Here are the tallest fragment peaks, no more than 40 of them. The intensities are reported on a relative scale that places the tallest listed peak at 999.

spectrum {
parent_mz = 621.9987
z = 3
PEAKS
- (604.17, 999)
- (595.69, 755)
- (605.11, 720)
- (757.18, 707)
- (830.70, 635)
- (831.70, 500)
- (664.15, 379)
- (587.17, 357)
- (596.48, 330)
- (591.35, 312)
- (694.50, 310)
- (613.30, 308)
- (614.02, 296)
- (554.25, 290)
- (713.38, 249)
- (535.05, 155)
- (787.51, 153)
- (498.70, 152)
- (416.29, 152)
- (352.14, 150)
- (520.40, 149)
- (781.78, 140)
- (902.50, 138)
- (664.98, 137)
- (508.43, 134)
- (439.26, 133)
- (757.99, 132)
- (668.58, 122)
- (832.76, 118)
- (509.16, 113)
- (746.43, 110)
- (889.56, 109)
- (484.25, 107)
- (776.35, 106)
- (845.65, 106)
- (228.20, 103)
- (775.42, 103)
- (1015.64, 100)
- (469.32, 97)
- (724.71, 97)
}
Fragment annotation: 775.42 -> y12 2+, 604.17 -> b10 2+, 668.58 -> b11 2+, 781.78 -> b13 2+, 845.65 -> b14 2+, 416.29 -> y3 or b4, 724.71 -> y11 2+ or b12 2+
Peptide call: KADTDTLLYE[+57.0215]QIIQR
Match probability: 15%
Alternatives: [+57.0215]-KADTDTLLYEQIIQR (confidence 15%); KADTD[+57.0215]TLLYEQIIQR (confidence 10%); KAD[+57.0215]TDTLLYEQIIQR (confidence 10%)
The peaks do not settle the modification site.

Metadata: Organism: Saccharomyces cerevisiae. The study asks whether the histone H3K4 methyltransferase complex SET1C/COMPASS interacts with and methylates the SWI/SNF remodeler subunit Snf2 in vivo. GFP-tagged Snf2 was affinity-purified with GFP nanobodies from wild-type and set1 deletion yeast strains (three biological replicates each, plus untagged controls), and co-purifying proteins and modifications were identified by LC-MS/MS. Conditions of this sample: material: Snf2-GFP affinity purification; extract: GFP nanobody pull-down, in-gel trypsin digest. Digestion of the proteins employed trypsin. Mass spectrometer: Orbitrap Fusion. Fragment m/z values are accurate only to about 0.5.